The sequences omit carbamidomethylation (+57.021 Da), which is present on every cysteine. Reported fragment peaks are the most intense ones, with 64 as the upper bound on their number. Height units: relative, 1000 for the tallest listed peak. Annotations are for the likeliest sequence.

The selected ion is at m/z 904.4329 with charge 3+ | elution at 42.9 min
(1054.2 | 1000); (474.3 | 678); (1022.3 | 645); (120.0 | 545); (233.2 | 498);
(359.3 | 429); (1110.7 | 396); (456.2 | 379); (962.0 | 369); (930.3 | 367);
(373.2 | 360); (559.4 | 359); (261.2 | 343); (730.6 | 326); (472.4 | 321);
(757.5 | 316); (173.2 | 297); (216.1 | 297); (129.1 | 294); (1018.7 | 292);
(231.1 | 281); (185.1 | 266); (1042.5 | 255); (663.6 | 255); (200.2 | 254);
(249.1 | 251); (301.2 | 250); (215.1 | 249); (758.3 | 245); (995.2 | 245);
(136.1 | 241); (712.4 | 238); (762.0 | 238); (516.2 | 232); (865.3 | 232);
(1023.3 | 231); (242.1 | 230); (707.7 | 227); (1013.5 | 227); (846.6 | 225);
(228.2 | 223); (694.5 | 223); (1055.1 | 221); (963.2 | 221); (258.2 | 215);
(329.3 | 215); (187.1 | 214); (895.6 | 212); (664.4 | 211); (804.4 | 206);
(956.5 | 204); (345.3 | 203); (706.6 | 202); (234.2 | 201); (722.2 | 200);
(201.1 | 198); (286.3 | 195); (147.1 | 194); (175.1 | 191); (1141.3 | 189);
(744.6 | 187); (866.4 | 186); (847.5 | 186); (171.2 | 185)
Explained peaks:
175.1	y1 +R
359.3	y3 +PS
472.4	y4 +L
559.4	y5 +S
762.0	y14^2
962.0	y18^2
1018.7	y19^2 +I
1054.2	y20^2 +A
373.2	b3-18
474.3	b4-18
249.1	a2
1110.7	y10 or y21^2
120.0	F immonium
136.1	Y immonium
Top candidate: EFNTIAIDDGIAM(ox)GHSGMLYSLPSR - 80%; else EFNTIAIDDGIAMGHSGM(ox)LYSLPSR - 15%
Too few site-determining ions to place the modification firmly.
Precursor neutral mass: 2710.277 Da

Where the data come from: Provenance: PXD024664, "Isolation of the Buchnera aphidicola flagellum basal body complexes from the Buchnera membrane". Organism: Buchnera aphidicola str. APS (Acyrthosiphon pisum). enzyme=trypsin. The measurements were made on Orbitrap Fusion. Fragment masses are of low resolution, good to about 0.5 m/z.